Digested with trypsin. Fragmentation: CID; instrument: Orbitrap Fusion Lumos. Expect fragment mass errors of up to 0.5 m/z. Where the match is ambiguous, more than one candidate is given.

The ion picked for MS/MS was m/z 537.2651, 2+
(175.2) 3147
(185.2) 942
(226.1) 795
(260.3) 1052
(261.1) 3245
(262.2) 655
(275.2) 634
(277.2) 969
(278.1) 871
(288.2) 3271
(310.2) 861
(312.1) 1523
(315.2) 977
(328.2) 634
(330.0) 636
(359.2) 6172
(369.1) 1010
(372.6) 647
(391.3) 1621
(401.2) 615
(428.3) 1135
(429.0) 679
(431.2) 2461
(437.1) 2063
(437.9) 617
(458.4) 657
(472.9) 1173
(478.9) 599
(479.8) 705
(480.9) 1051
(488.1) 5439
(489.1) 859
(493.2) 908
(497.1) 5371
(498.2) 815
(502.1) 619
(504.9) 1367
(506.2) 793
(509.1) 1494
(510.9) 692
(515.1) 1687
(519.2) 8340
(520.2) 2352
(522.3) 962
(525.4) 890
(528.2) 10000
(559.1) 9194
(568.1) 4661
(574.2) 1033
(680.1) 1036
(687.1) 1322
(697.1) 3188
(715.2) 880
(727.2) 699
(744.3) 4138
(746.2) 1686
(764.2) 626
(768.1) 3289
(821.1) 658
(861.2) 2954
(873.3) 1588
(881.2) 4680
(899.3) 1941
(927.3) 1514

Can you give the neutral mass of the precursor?
1072.516 Da, where the mass equals 2 times (m/z − 1.00728).

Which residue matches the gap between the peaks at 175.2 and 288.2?
A residue mass of 113.1, that of leucine or isoleucine (L/I), matches the observed gap of 113.0.

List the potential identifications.
1. EAEGQAEAIR [0.99]

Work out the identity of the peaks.
ion	m/z
precursor-H2O++	528.2
y5+	559.1
y3+	359.2
y4+	488.1
b5-H2O+	497.1
b6-H2O+	568.1
y7+	744.3
y2+	288.2
y1+	175.2
y8++	437.1
b9+	899.3
b5+	515.1
y8+	873.3
b3-H2O+	312.1
y9++	472.9
b4-H2O+	369.1
b7+	715.2
y4+ isotope	489.1
b5-H2O+ isotope	498.2
y7-NH3+	727.2
y7++	372.6
b3+	330.0